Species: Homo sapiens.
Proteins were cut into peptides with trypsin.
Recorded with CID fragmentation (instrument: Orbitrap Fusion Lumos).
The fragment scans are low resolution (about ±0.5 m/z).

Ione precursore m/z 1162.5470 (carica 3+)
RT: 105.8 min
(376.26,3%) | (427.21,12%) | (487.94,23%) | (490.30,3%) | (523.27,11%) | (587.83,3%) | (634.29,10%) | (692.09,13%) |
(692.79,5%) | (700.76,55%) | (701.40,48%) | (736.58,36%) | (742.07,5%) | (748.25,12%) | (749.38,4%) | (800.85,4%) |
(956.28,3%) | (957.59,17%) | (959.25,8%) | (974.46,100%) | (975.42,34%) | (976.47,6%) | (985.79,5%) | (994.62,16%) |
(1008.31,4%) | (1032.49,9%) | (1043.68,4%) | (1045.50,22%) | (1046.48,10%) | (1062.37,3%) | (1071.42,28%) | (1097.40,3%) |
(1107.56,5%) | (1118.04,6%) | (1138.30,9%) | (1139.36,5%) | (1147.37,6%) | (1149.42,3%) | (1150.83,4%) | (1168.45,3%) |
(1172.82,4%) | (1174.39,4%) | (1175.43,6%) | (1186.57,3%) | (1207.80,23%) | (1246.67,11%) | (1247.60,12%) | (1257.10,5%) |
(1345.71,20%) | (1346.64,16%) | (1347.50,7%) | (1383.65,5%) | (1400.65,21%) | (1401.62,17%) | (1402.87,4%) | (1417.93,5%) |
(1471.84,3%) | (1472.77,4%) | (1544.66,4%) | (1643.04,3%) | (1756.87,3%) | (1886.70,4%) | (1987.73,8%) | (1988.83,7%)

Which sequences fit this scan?
(tmt)-ISIFDNLDVVS(ph)EDEEAPEEAPENGSNK(tmt)
Confidence in the match: 99%

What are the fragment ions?
376.26	y1
487.94	y7++
490.30	y2
523.27	y8++
587.83	y9++
634.29	y4
700.76	y11++
736.58	y12++
748.25	y5
749.38	y5 M+1
800.85	y13++
974.46	y7
975.42	y7 M+1
994.62	b16-H3PO4++
1032.49	b7
1043.68	b16++
1045.50	y8
1046.48	y8 M+1
1071.42	y17++ or y18-H3PO4++
1107.56	b18-H3PO4++
1207.80	b20-H3PO4++
1246.67	b9
1247.60	b20-H2O++
1345.71	b10
1346.64	b10 M+1
1383.65	y11-NH3
1400.65	y11
1401.62	y11 M+1
1756.87	b13

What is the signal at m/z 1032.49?
At m/z 1032.49 the ion is b7, which denotes the first 7 residues (ISIFDNL), charge 1+.

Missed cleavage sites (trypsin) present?
No missed sites.